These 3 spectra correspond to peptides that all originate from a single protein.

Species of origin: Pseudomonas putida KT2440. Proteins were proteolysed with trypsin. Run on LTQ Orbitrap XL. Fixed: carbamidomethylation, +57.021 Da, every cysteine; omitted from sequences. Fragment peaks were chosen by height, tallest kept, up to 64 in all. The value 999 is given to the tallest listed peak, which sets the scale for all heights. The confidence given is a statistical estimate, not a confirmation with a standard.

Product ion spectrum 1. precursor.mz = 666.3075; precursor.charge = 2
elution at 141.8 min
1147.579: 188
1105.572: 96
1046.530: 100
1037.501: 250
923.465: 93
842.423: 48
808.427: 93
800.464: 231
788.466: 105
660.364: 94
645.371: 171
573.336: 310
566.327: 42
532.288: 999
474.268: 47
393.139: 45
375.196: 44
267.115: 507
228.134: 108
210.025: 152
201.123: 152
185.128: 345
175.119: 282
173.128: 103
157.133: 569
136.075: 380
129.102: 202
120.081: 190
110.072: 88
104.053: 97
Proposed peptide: MYNDYLPPYR
Confidence: 99%
Peak labels:
- y1, 175.119
- y4, 532.288
- y5, 645.371
- y6, 808.427
- y7, 923.465
- y8, 1037.501
- a2, 267.115
- int YND, 393.139
- M immonium, 104.053
- Y immonium, 136.075

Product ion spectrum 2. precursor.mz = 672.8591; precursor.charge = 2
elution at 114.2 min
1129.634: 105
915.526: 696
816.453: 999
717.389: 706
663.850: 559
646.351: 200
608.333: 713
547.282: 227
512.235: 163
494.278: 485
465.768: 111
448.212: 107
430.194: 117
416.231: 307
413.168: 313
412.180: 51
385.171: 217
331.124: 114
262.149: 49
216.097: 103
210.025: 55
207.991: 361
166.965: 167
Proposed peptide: QSDVVVAVVGESR
Confidence: 99%
Peak labels:
- y2, 262.149
- y4, 448.212
- y5, 547.282
- y6, 646.351
- y7, 717.389
- y8, 816.453
- y9, 915.526
- y11, 1129.634
- b2, 216.097
- b3, 331.124
- b4, 430.194
- b4-H2O, 412.180
- b4-NH3, 413.168
- b5-NH3, 512.235
- precursor-H2O 2+, 663.850

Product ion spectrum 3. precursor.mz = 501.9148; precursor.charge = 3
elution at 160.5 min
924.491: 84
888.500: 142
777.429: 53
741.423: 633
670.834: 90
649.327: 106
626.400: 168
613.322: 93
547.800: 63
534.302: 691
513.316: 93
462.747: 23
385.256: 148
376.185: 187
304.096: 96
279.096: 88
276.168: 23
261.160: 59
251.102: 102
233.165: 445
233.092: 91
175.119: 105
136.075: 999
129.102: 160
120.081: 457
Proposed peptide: YDMGLFKDPYVR
Confidence: 99%
Peak labels:
- y1, 175.119
- y4, 534.302
- y5, 649.327
- y6, 777.429
- y7, 924.491
- y7 2+, 462.747
- y9 2+, 547.800
- y10 2+, 613.322
- y11 2+, 670.834
- b2, 279.096
- a2, 251.102
- int LF-CO, 233.165
- int LF, 261.160
- int FK, 276.168
- int DMG, 304.096
- F immonium, 120.081
- Y immonium, 136.075

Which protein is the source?
Periplasmic beta-glucosidase (bglX, Q88N13).

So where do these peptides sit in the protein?
MYNDYLPPYR (227-236), YDMGLFKDPYVR (349-360), QSDVVVAVVGESR (499-511).

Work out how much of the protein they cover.
35 of 763 residues covered (5%).